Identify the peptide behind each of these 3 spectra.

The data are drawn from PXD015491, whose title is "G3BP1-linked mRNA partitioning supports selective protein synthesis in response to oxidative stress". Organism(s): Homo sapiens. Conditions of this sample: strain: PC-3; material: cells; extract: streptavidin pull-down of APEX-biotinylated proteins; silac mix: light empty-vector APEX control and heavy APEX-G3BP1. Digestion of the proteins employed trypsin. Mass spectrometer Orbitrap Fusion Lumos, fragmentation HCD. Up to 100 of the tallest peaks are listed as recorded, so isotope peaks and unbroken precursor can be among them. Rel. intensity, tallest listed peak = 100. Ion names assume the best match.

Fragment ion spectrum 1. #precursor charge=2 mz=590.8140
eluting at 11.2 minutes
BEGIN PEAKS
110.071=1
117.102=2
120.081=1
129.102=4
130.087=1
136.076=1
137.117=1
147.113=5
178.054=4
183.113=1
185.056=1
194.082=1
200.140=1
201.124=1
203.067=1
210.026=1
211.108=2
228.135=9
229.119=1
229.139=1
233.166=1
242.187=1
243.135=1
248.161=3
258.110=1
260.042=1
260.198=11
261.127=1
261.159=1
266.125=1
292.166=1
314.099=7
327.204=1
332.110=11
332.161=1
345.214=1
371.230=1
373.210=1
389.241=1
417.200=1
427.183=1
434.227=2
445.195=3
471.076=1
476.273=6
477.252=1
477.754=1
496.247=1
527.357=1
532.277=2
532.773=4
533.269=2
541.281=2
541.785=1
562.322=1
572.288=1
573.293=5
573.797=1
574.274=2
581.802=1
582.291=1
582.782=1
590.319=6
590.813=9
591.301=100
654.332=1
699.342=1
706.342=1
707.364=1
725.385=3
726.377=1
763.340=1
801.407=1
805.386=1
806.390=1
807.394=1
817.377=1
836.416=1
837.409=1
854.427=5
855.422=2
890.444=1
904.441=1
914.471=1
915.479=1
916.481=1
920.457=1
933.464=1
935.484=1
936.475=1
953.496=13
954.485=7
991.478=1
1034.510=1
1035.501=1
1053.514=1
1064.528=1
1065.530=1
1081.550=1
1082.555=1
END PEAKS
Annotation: y1 +K 147.11 | y2 +T 248.16 | y4 +GE 434.23 | y5 +K 562.32 | y6 +Y 725.39 | y7 +E 854.43 | y8 +V 953.50 | y8^2+ 477.25 | y9 +Q 1081.55 | y9^2+ 541.28 | b2 +VQ 228.14 | b3 +V 327.20 | b8 933.46 | b9 +T 1034.51 | y1-H2O 129.10 | y1-NH3 130.09 | y4-NH3 417.20 | y7-H2O 836.42 | y8-H2O 935.48 | y8-NH3 936.48 | y9-NH3 1064.53 | y9-H2O^2+ 532.28 | y9-NH3^2+ 532.77 | b2-NH3 211.11 | a2 200.14 | parent^2+ 590.81 | internal VE-CO 201.12 | internal VE 229.12 | internal YK 292.17 | immonium Y 136.08 | b2 13C 229.14 | y8^2+ 13C 477.75 | y9^2+ 13C 541.79 | y9-NH3 13C 1065.53 | y9 13C 1082.56
Assignment: VQVEYKGETK
Assignment confidence: secure, 99%
Molecular formula: C52H85N13O18
Intensity explained: 29%
Neutral mass: 1179.613 Da
Order taken from the database: G7-E8

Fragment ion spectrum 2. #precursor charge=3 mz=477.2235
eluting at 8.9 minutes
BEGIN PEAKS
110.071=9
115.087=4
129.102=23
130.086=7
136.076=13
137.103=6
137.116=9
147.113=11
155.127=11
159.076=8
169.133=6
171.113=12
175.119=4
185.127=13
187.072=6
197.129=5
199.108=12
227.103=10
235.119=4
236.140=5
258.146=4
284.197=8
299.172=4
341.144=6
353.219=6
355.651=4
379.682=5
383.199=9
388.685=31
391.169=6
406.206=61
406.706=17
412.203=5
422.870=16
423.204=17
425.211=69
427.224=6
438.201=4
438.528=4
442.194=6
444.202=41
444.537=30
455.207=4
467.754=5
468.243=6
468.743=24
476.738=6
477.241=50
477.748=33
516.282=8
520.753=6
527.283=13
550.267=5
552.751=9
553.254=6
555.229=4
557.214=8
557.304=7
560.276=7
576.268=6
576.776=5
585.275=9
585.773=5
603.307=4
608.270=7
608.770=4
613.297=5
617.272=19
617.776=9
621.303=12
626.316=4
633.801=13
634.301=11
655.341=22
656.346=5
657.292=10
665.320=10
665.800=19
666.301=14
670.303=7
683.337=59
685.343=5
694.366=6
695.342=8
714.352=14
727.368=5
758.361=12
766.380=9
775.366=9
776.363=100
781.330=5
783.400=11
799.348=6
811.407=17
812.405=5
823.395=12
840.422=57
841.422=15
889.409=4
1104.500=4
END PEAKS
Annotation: y1 +K 147.11 | y4 +M[+15.9949]QQ 550.27 | y5 +A 621.30 | y6 +H 758.36 | y6^2+ 379.68 | y7 +M 889.41 | y9 +NT 1104.50 | y9^2+ 552.75 | y10^2+ +E 617.27 | y11^2+ +P 665.80 | y11^3+ 444.20 | b2 +VP 197.13 | y1-H2O 129.10 | y1-NH3 130.09 | y2-NH3 258.15 | y5-CH4SO 557.30 | y6-CH4SO 694.37 | y9-CH4SO^2+ 520.75 | y10-CH4SO^2+ 585.28 | y10-H2O^2+ 608.27 | y11-CH4SO^2+ 633.80 | y11-NH3^2+ 657.29 | a2 169.13 | immonium H 110.07 | y11^3+ 13C 444.54 | y9^2+ 13C 553.25 | y10-CH4SO^2+ 13C 585.77 | y10-H2O^2+ 13C 608.77 | y10^2+ 13C 617.78 | y11-CH4SO^2+ 13C 634.30 | y11^2+ 13C 666.30
Assignment: VPENTMHAM[+15.9949]QQK
Assignment confidence: probable, 90%
Molecular formula: C58H96N18O20S2
Intensity explained: 25%
Organism: Homo sapiens
Neutral mass: 1428.649 Da
Order taken from the database: N4-T5, M9-Q11

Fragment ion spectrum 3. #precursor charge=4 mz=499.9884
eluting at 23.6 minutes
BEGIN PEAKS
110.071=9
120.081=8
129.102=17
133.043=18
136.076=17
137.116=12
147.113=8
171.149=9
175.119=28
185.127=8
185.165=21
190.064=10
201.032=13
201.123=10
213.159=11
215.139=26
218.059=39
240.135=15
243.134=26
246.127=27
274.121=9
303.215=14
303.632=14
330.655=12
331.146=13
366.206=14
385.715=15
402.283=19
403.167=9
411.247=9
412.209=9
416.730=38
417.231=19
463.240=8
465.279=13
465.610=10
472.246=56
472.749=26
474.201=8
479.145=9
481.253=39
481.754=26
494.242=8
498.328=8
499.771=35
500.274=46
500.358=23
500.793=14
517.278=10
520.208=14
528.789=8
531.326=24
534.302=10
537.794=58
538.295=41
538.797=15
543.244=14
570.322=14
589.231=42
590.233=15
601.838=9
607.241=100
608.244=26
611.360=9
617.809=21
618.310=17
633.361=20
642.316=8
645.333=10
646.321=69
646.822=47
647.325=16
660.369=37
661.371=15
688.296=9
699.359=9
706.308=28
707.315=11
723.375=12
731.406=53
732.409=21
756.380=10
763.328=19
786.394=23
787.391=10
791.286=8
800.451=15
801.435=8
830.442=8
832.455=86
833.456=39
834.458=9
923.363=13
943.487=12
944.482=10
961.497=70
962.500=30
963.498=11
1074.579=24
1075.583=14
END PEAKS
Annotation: y1 +R 175.12 | y2 +K 303.22 | y3 +V 402.28 | y4 +E 531.33 | y5 +E 660.37 | y6 +A 731.41 | y6^2+ 366.21 | y7 +T 832.46 | y7^2+ 416.73 | y8 +E 961.50 | y8^2+ 481.25 | y9 +L 1074.58 | y9^2+ 537.79 | y10^2+ +C[+57.0215] 617.81 | y10^3+ 412.21 | y11^2+ +G 646.32 | b4 520.21 | b5 +S 607.24 | b6 +V 706.31 | b7 +G 763.33 | b8 +C[+57.0215] 923.36 | y8-H2O 943.49 | y8-H2O^2+ 472.25 | y9-H2O^2+ 528.79 | b5-CH4SO 543.24 | b5-H2O 589.23 | b6-H2O 688.30 | internal GC[+57.0215]-CO 190.06 | internal LE-CO 215.14 | internal GC[+57.0215] 218.06 | internal LE 243.13 | internal C[+57.0215]L-CO 246.13 | internal C[+57.0215]L 274.12 | internal GC[+57.0215]L 331.15 | internal C[+57.0215]LE 403.17 | internal M[+15.9949]EDS 479.15 | immonium C(cam) 133.04 | y7^2+ 13C 417.23 | y8-H2O^2+ 13C 472.75 | y8^2+ 13C 481.75 | y9^2+ 13C 538.30 | y9^2+ 13C2 538.80 | b5-H2O 13C 590.23 | b5 13C 608.24 | y10^2+ 13C 618.31 | y11^2+ 13C 646.82 | y11^2+ 13C2 647.33 | y5 13C 661.37 | b6 13C 707.32 | y6 13C 732.41 | y7 13C 833.46 | y7 13C2 834.46 | y8 13C 962.50 | y8 13C2 963.50 | y9 13C 1075.58
Assignment: KM[+15.9949]EDSVGC[+57.0215]LETAEEVKR
Assignment confidence: secure, 99%
Molecular formula: C80H137N23O32S2
Intensity explained: 72%
Organism: Homo sapiens
Neutral mass: 1995.924 Da
Order taken from the database: K1-D4